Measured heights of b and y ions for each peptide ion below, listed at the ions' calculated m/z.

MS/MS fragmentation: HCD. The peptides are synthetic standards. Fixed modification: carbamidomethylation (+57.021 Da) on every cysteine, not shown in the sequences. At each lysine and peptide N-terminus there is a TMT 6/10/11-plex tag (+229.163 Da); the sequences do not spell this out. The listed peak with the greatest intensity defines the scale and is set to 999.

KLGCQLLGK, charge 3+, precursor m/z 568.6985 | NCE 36
294.218 100 b1^2
350.760 90 b2^2
376.276 120 y1
379.270 100 b3^2
433.297 769 y2
459.286 240 b4^2
523.315 999 b5^2
546.381 709 y3
579.857 739 b6^2
587.428 80 b1
636.399 300 b7^2
659.465 300 y4
664.910 70 b8^2
700.512 30 b2
757.534 40 b3
787.524 80 y5
917.564 60 b4
947.555 50 y6
1004.576 140 y7
1045.623 90 b5
1117.660 130 y8
1158.707 60 b6
1271.791 50 b7
1328.812 20 b8

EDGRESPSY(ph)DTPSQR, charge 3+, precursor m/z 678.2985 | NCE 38
175.119 440 y1
244.135 30 y4^2
303.178 90 y2
344.185 250 b4^2
359.213 100 b1
390.210 60 y3
408.706 260 b5^2
452.222 659 b6^2
474.240 629 b2
487.262 430 y4
500.749 30 b7^2
531.261 50 b3
565.729 270 y9^2
588.310 959 y5
665.779 100 b9^2
703.337 130 y6
723.293 999 b10^2
751.817 110 y12^2
773.817 270 b11^2
780.328 330 y13^2
816.405 20 b5
822.343 20 b12^2
837.841 50 y14^2
865.859 60 b13^2
929.888 120 b14^2
946.367 70 y7
1033.399 70 y8
1130.451 310 y9
1217.483 80 y10
1346.526 20 y11

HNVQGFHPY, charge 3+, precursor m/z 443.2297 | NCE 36
182.081 30 y1
184.118 190 b1^2
241.140 529 b2^2
279.134 639 y2
290.674 80 b3^2
354.703 70 b4^2
367.229 999 b1
383.214 100 b5^2
416.193 60 y3
424.208 80 y7^2
481.272 799 b2
580.340 260 b3
620.283 60 y5
708.399 100 b4
765.421 220 b5
912.489 100 b6

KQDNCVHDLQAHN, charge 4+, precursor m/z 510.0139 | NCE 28
133.061 200 y1
270.120 160 y2
294.218 60 b1^2
341.157 50 y3
358.247 30 b2^2
415.760 220 b3^2
417.696 190 y7^2
447.576 350 b7^3
469.215 60 y4
472.782 190 b4^2
485.919 689 b8^3
523.613 260 b9^3
552.797 490 b5^2
566.300 769 b10^3
582.299 170 y5
589.979 999 b11^3
602.331 569 b6^2
604.267 70 y10^2
635.665 200 b12^3
670.861 30 b7^2
697.326 270 y6
728.374 40 b8^2
834.385 190 y7
884.464 120 b11^2

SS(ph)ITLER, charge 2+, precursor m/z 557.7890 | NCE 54
175.119 999 y1
304.162 80 y2
317.202 230 b1
417.246 50 y3
631.377 20 y5

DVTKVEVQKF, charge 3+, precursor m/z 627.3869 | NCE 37
345.197 986 b1
444.266 316 b2
451.789 367 b4^2
501.323 253 b5^2
523.344 417 y2
545.313 392 b3
565.845 999 b6^2
615.379 278 b7^2
651.403 683 y3
668.424 152 y7^2
679.408 367 b8^2
718.948 190 y8^2
750.471 721 y4
768.482 341 y9^2
879.514 658 y5
978.582 303 y6
1130.682 240 b6

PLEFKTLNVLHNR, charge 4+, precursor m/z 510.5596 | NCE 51
175.119 699 y1
180.440 10 y4^3
213.614 260 y3^2
270.156 30 y4^2
289.162 440 y2
327.223 60 b1
426.221 919 y3
440.307 799 b2
537.342 789 b5^2
539.305 509 y4
569.350 999 b3
587.865 350 b6^2
638.373 130 y5
644.407 90 b7^2
701.429 150 b8^2
716.418 140 b4
752.416 150 y6
865.500 30 y7
966.548 20 y8

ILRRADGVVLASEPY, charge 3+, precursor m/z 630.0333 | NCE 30
182.081 50 y1
279.134 999 y2
477.806 160 b6^2
555.851 20 b8^2
605.385 60 b9^2
661.927 80 b10^2
697.446 110 b11^2
740.962 130 b12^2
805.483 649 b13^2

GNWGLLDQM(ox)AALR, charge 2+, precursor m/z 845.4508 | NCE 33
175.119 999 y1
287.192 370 b1
288.203 137 y2
359.240 178 y3
401.235 671 b2
430.277 274 y4
577.313 27 y5
587.314 342 b3
644.335 315 b4
645.337 55 y11^2
705.371 452 y6
757.419 547 b5
820.398 55 y7
870.503 342 b6
933.482 41 y8
985.530 890 b7
1046.566 14 y9
1103.588 55 y10
1113.589 137 b8
1260.624 14 b9
1289.667 14 y11
1331.661 14 b10
1402.699 14 b11
1403.710 27 y12

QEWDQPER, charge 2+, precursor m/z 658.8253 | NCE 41
175.119 649 y1
304.162 40 y2
358.229 330 b1
401.214 270 y3
487.271 569 b2
529.273 899 y4
644.300 60 y5
673.351 170 b3
788.378 999 b4
830.379 190 y6
916.436 250 b5
959.422 110 y7

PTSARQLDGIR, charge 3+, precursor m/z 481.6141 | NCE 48
175.119 789 y1
288.203 30 y2
345.224 999 y3
371.724 120 b5^2
428.271 160 b2
435.753 60 b6^2
460.251 120 y4
492.295 20 b7^2
508.286 20 y9^2
515.303 250 b3
549.809 200 b8^2
558.810 20 y10^2
573.336 80 y5
578.320 80 b9^2
586.340 110 b4
701.394 70 y6
742.441 20 b5

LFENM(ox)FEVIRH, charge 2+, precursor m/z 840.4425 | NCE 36
156.077 852 y1
312.178 147 y2
343.254 999 b1
425.262 59 y3
490.323 382 b2
524.330 264 y4
619.365 470 b3
653.373 88 y5
733.408 323 b4
762.908 147 b10^2
800.441 500 y6
880.444 147 b5
1027.512 59 b6
1061.520 59 y8
1156.555 59 b7
1255.623 59 b8
1337.631 59 y10